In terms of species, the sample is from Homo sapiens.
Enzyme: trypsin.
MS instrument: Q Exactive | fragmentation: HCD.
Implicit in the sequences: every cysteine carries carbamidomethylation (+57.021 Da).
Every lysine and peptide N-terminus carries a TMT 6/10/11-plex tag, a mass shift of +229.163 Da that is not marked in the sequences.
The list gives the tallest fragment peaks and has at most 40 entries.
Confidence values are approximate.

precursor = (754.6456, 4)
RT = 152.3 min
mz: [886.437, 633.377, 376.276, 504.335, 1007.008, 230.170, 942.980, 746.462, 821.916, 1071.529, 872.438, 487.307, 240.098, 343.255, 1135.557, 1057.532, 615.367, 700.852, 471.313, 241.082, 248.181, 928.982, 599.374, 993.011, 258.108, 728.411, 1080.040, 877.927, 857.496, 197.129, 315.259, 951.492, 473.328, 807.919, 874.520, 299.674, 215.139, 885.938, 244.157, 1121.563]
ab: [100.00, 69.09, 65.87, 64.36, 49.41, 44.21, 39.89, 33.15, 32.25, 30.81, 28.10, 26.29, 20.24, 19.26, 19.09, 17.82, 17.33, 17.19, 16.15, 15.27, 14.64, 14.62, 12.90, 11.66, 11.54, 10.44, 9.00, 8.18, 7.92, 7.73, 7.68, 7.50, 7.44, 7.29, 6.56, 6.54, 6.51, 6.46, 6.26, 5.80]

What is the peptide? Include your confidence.
  LQQEGSENERIEELQEQLEQK	0.99

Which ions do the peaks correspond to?
- 376.276: y(1)
- 504.335: y(2)
- 633.377: y(3)
- 746.462: y(4)
- 874.520: y(5)
- 343.255: b(1)
- 471.313: b(2)
- 599.374: b(3)
- 728.411: b(4)
- 700.852: b(10)^2+
- 821.916: b(12)^2+
- 886.437: b(13)^2+
- 942.980: b(14)^2+
- 1007.008: b(15)^2+
- 1071.529: b(16)^2+
- 1135.557: b(17)^2+
- 487.307: y(2)-NH3
- 244.157: y(2)-NH3^2+
- 615.367: y(3)-H2O
- 857.496: y(5)-NH3
- 877.927: b(13)-NH3^2+
- 315.259: a(1)
- 240.098: QE-H2O internal
- 258.108: QE internal
- 230.170: cleaved tag

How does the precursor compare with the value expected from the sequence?
The deviation from the calculated m/z of 754.6463 is -1.0 ppm.

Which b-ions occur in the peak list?
b1, b2, b3, b4, b10, b12, b13, b14, b15, b16 and b17.

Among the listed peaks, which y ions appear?
y1, y2, y3, y4 and y5.